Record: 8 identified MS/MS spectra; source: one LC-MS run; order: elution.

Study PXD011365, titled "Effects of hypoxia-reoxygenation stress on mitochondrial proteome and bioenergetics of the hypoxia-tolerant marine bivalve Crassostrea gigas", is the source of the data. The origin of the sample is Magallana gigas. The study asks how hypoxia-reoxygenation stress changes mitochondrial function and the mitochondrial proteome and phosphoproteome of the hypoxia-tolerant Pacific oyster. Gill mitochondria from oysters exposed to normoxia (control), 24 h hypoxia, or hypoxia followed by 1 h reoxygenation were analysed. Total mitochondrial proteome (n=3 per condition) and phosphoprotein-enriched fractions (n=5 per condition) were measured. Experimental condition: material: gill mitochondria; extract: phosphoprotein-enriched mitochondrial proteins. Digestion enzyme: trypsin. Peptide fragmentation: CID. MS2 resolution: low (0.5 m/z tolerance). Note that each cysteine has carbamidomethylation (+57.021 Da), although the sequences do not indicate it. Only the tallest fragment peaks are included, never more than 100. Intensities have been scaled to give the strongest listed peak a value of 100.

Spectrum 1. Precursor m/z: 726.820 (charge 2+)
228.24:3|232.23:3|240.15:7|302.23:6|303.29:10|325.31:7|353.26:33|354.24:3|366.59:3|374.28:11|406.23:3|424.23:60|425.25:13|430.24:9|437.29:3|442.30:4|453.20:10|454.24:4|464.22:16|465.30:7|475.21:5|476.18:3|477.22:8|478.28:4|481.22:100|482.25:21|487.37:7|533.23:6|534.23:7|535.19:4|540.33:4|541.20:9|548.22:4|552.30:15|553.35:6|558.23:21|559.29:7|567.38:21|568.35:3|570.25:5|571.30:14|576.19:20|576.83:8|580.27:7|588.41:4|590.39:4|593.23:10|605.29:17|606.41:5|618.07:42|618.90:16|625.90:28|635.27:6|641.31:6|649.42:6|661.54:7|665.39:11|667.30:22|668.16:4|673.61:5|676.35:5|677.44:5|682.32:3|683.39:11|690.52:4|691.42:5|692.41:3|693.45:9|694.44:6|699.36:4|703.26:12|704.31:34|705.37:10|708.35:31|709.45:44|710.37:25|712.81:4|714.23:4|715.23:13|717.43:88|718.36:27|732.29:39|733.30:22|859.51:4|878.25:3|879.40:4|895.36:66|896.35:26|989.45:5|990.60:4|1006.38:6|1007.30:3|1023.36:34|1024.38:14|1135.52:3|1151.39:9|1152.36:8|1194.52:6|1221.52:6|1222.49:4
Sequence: MAVQQYPCNEGR
Confidence: 0.99
PTMs: only the fixed ones; Precursor neutral mass: 1451.625 Da; Residues the ladder does not order: M1-A2, N9-E10, G11-R12
Fragment annotation: 232.23 y2+; 302.23 b3+; 430.24 b4+; 475.21 y4+; 540.33 b5-H2O+; 541.20 b5-NH3+; 558.23 b5+; 559.29 b5+ M+1; 567.38 y9-H2O++; 576.19 y9++; 625.90 y10++; 635.27 y5+; 703.26 b6-H2O+; 704.31 b6-NH3+; 705.37 b6-NH3+ M+1; 714.23 y6-H2O+; 715.23 y6-NH3+; 717.43 prec-H2O++; 732.29 y6+; 733.30 y6+ M+1; 878.25 y7-NH3+; 895.36 y7+; 896.35 y7+ M+1; 1006.38 y8-NH3+; 1007.30 y8-NH3+ M+1; 1023.36 y8+; 1024.38 y8+ M+1; 1151.39 y9+; 1152.36 y9+ M+1; 1221.52 b10+; 1222.49 b10+ M+1

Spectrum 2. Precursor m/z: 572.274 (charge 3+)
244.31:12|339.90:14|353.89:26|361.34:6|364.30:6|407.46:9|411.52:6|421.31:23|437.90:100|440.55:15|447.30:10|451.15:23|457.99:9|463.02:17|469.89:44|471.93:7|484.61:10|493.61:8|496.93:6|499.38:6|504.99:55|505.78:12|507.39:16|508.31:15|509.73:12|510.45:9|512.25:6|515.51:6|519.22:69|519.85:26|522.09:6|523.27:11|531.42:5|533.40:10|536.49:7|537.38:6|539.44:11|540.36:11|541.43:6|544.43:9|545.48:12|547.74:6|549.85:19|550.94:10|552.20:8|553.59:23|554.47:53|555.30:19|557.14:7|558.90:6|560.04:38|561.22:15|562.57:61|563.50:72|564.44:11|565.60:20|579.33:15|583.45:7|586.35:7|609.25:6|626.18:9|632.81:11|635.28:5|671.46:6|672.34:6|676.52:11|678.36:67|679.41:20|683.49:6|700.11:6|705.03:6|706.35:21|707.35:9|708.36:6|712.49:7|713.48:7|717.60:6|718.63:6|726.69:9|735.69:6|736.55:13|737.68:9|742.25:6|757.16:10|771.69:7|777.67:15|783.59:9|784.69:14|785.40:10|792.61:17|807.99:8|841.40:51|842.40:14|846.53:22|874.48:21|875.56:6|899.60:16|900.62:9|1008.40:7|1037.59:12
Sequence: VLHMACEPVVQSGCK
Confidence: 0.99
PTMs: only the fixed ones; Precursor neutral mass: 1713.800 Da; Residues the ladder does not order: V1-H3, M4-A5, C14-K15
Fragment annotation: 339.90 y6++; 364.30 y3+; 421.31 b7++; 437.90 y8++; 451.15 y4+; 469.89 b8++; 510.45 b9-H2O++; 519.22 b9++; 552.20 b5+; 560.04 b10-H2O++; 579.33 y5+; 632.81 b11++; 676.52 b12++; 678.36 y6+; 679.41 y6+ M+1; 683.49 y12++; 705.03 b13++; 712.49 b6+; 841.40 b7+; 842.40 b7+ M+1; 874.48 y8+; 875.56 y8+ M+1; 1037.59 b9+

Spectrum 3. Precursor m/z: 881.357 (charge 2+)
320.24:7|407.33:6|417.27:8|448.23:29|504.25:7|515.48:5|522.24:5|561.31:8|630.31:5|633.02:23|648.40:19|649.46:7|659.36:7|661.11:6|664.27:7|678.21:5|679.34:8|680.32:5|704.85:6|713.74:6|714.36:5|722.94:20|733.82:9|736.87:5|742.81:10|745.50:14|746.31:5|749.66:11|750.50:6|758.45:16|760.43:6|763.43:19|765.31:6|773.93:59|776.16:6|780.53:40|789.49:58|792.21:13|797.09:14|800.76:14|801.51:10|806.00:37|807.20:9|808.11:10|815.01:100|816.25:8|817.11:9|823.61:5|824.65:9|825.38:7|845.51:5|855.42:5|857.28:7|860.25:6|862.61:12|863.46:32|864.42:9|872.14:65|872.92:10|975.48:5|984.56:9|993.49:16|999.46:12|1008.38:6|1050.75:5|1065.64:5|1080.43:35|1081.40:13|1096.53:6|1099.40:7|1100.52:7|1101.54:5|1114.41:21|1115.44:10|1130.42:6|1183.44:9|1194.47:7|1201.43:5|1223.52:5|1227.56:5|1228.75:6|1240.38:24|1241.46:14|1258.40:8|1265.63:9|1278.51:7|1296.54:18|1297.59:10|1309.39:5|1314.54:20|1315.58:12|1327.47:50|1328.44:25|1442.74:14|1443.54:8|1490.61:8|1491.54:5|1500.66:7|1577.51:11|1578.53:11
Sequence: IASYSCSDDDSLKGED
Confidence: 0.99
PTMs: only the fixed ones; Precursor neutral mass: 1760.699 Da; Residues the ladder does not order: I1-A2, G14-E15
Fragment annotation: 320.24 y3+; 407.33 a4+; 417.27 b4-H2O+; 448.23 y4+; 504.25 b5-H2O+; 522.24 b5+; 561.31 y5+; 630.31 y6-H2O+; 648.40 y6+; 649.46 y6+ M+1; 763.43 y7+; 780.53 y14-H2O++; 789.49 y14++; 806.00 b15-H2O++; 815.01 b15++; 872.14 prec-H2O++; 975.48 y9-H2O+; 993.49 y9+; 999.46 b9+; 1080.43 y10+; 1081.40 y10+ M+1; 1096.53 b10-H2O+; 1114.41 b10+; 1115.44 b10+ M+1; 1183.44 b11-H2O+; 1201.43 b11+; 1223.52 y11-NH3+; 1240.38 y11+; 1241.46 y11+ M+1; 1296.54 b12-H2O+; 1297.59 b12-H2O+ M+1; 1314.54 b12+; 1315.58 b12+ M+1; 1327.47 y12+; 1328.44 y12+ M+1; 1442.74 b13+; 1443.54 b13+ M+1; 1490.61 y13+; 1491.54 y13+ M+1; 1577.51 y14+; 1578.53 y14+ M+1

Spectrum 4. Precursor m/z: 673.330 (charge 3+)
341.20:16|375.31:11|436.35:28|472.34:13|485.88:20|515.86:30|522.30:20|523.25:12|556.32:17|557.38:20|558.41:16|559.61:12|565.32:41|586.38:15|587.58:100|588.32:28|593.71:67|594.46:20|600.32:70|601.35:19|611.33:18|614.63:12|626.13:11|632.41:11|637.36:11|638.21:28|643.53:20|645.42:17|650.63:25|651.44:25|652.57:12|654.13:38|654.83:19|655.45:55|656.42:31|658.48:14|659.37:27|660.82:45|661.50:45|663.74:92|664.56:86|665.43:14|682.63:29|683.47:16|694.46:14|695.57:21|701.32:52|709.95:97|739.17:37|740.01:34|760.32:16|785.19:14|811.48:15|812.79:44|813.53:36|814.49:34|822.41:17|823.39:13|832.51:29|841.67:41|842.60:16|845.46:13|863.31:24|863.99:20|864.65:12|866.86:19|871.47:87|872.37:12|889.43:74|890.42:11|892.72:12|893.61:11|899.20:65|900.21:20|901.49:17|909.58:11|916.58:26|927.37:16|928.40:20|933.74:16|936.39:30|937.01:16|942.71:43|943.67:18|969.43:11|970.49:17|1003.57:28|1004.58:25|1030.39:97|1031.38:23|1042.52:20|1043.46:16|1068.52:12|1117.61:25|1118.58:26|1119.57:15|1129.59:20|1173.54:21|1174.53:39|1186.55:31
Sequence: APVFDELEEVGMTPEGGLK
Confidence: 0.90
PTMs: none; Precursor neutral mass: 2016.968 Da; Residues the ladder does not order: A1-E8, P14-L18
Fragment annotation: 515.86 b9++; 565.32 b10++; 593.71 b11++; 600.32 y6+; 601.35 y6+ M+1; 659.37 b6+ or b12++; 701.32 y7+; 709.95 b13++; 832.51 y8+; 889.43 y9+; 890.42 y9+ M+1; 901.49 b8+; 936.39 b18++; 1030.39 b9+; 1031.38 b9+ M+1; 1117.61 y11+; 1129.59 b10+; 1186.55 b11+

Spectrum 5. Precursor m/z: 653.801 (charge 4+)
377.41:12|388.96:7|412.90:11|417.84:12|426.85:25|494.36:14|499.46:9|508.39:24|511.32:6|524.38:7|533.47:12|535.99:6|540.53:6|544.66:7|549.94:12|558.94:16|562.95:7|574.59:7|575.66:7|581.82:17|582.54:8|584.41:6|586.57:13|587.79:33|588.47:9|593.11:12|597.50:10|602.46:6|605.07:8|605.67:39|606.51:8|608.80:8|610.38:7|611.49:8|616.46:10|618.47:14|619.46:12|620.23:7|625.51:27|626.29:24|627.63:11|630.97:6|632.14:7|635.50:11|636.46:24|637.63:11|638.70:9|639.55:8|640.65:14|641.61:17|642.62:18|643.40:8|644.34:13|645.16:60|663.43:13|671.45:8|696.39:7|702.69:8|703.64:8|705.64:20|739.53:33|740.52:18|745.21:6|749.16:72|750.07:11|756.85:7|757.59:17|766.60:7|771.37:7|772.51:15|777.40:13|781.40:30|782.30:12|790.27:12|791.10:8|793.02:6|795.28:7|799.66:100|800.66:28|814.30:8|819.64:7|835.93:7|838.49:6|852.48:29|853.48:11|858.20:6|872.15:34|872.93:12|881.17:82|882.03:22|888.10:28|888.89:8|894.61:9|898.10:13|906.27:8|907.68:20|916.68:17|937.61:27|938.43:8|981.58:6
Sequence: TRDMGGYAYTSDFTHAVIDNLQH
Confidence: 0.99
PTMs: none; Precursor neutral mass: 2611.175 Da; Residues the ladder does not order: T1-G6, D12-A16, I18-D19, N20-H23
Fragment annotation: 508.39 b9++; 511.32 y4+; 558.94 b10++; 587.79 y15+++; 602.46 b11++; 618.47 b6+; 705.64 y12++; 739.53 y6+; 740.52 y6+ M+1; 749.16 y13++; 781.40 b7+; 782.30 b7+ M+1; 799.66 y14++; 838.49 y7+; 852.48 b8+ or b15++; 872.15 y15-H2O++; 881.17 y15++; 888.10 b16++; 916.68 y16++; 937.61 b17++

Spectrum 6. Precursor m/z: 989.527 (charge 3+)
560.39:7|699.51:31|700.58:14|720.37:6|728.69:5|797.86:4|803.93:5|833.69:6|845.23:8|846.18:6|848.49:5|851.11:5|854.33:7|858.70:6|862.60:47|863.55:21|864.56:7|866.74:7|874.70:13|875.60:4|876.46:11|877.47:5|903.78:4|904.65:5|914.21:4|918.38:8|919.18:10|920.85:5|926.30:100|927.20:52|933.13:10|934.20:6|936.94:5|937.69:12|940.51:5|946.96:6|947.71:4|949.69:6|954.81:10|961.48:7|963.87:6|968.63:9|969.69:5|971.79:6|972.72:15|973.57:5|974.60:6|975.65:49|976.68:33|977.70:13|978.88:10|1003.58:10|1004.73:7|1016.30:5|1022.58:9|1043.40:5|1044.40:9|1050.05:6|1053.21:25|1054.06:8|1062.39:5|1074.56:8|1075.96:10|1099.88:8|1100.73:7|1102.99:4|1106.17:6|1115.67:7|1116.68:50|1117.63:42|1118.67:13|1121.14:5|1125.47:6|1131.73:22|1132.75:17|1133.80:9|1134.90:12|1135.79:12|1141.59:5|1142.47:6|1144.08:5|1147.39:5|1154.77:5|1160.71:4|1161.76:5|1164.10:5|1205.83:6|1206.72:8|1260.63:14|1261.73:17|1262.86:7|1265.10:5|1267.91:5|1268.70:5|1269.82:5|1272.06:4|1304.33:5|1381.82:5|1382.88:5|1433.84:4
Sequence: KLEDAPYSVIPYGCIEGVIYPAVATLK
Confidence: 0.99
PTMs: only the fixed ones; Precursor neutral mass: 2965.559 Da; Residues the ladder does not order: K1-A5, P6-Y7, S8-V9, P11-G13, C14-I15, G17-V18, P21-K27
Fragment annotation: 699.51 y7+; 700.58 y7+ M+1; 862.60 y8+; 863.55 y8+ M+1; 876.46 a8+; 918.38 b16++; 926.30 y17++; 975.65 y9+; 976.68 y9+ M+1; 1003.58 b9+; 1004.73 b9+ M+1; 1053.21 b19++; 1075.96 y20++; 1116.68 b10+; 1117.63 b10+ M+1; 1131.73 y11+; 1132.75 y11+ M+1; 1134.90 b20++; 1205.83 y22++; 1260.63 y12+; 1433.84 b13+

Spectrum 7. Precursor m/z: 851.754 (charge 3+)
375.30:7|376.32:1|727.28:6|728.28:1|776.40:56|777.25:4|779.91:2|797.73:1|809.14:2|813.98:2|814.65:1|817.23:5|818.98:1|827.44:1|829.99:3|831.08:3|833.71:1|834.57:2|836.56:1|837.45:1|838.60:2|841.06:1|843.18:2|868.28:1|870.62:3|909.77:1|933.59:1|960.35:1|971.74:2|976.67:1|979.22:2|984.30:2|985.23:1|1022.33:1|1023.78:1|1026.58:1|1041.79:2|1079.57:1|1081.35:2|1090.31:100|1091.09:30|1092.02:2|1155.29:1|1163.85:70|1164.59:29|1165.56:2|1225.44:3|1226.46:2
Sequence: NIFPDNIIQAGFQHLMTTYSDK
Confidence: 0.90
PTMs: none; Precursor neutral mass: 2552.240 Da; Residues the ladder does not order: N1-I2, D5-I7, I8-K22
Fragment annotation: 375.30 b3+; 376.32 b3+ M+1; 727.28 y19+++; 776.40 y20+++; 870.62 y15++; 1041.79 y18++; 1090.31 y19++; 1163.85 y20++

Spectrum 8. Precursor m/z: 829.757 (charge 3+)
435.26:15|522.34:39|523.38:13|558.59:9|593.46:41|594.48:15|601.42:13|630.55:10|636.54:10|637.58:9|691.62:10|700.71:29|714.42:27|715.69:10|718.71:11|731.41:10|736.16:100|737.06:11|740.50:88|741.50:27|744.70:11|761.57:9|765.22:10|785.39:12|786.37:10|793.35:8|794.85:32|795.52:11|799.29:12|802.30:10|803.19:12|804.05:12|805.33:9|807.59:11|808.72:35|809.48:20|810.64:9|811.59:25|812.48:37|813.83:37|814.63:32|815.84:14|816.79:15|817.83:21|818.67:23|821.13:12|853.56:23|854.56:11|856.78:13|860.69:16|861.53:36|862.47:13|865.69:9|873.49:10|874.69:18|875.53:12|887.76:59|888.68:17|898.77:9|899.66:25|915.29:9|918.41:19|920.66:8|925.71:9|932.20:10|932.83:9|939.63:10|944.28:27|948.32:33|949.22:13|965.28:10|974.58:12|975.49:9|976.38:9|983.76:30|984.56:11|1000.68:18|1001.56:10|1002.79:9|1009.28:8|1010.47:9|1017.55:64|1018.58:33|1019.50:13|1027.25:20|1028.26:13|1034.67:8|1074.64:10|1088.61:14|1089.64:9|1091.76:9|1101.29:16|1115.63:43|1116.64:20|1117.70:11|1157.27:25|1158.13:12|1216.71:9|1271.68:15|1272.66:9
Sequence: DKEDLLFGVAQGVDM[+15.9949]IFASFIR
Confidence: 0.99
PTMs: oxidation on M15; Precursor neutral mass: 2486.249 Da; Residues the ladder does not order: D1-L5, G8-V9, G12-V13, F20-I21
Fragment annotation: 435.26 y3+; 522.34 y4+; 523.38 y4+ M+1; 593.46 y5+; 594.48 y5+ M+1; 601.42 b5+; 636.54 y11++; 700.71 y12++; 714.42 b6+; 736.16 y13++; 740.50 y6+; 741.50 y6+ M+1; 744.70 b14++; 813.83 y15++; 853.56 y7+; 854.56 y7+ M+1; 861.53 b7+; 862.47 b7+ M+1; 874.69 b16++; 887.76 y16++; 944.28 y17++; 948.32 b17++; 983.76 b18++; 1000.68 y8+ or y18++; 1017.55 b9+; 1018.58 b9+ M+1; 1027.25 b19++; 1088.61 b10+; 1089.64 b10+ M+1; 1115.63 y9+; 1116.64 y9+ M+1; 1157.27 b21++; 1216.71 b11+; 1271.68 y11+; 1272.66 y11+ M+1